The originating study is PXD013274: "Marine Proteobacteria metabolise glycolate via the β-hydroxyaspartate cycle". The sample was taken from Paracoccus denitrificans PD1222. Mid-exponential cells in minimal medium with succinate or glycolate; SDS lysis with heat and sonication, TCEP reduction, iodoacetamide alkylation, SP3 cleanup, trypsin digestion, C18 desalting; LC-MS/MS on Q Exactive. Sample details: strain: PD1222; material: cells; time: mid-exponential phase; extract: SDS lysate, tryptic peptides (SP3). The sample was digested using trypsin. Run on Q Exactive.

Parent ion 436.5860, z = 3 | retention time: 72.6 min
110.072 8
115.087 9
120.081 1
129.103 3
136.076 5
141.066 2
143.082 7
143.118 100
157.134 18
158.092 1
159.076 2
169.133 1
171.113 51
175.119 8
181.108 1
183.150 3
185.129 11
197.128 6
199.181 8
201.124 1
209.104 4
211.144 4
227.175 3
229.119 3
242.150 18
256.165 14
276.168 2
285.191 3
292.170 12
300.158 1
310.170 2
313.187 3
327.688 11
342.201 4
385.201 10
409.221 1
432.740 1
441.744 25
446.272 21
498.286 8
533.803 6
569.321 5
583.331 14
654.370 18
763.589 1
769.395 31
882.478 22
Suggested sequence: GLAAILDAHGLTR [99%]
Chemical formula: C57H98N18O17
Calculated monoisotopic mass: 1306.7357 Da
Mass error: +0.3 ppm
Intensity explained: 90%
From protein: HAD-superfamily hydrolase, subfamily IA, variant 3 (Pden_0791, A1B059)
Species: Paracoccus denitrificans
Measured neutral mass: 1306.736 Da
Ion assignments: 143.118 [a2] | 171.113 [b2] | 769.395 [y7] | 441.744 [y8++] | 882.478 [y8] | 446.272 [y4] | 157.134 [internal LA-CO] | 242.150 [b3] | 256.165 [internal LAA] | 583.331 [y5] | 292.170 [y5++] | 327.688 [y6++] | 185.129 [internal LA] | 385.201 [y7++] | 115.087 [internal AA-CO] | 199.181 [internal IL-CO] | 498.286 [y9++] | 110.072 [imm. H] | 175.119 [y1] | 143.082 [internal AA] | 533.803 [y10++] | 569.321 [y11++] | 342.201 [internal ILD] | 209.104 [internal AH] | 313.187 [b4] | 227.175 [internal IL] | 229.119 [internal LD] | 285.191 [a4] | 276.168 [y2] | 300.158 [internal LDA] | 181.108 [internal AH-CO] | 158.092 [y1-NH3] | 409.221 [internal HGLT] | 201.124 [internal LD-CO] | 432.740 [y8-H2O++]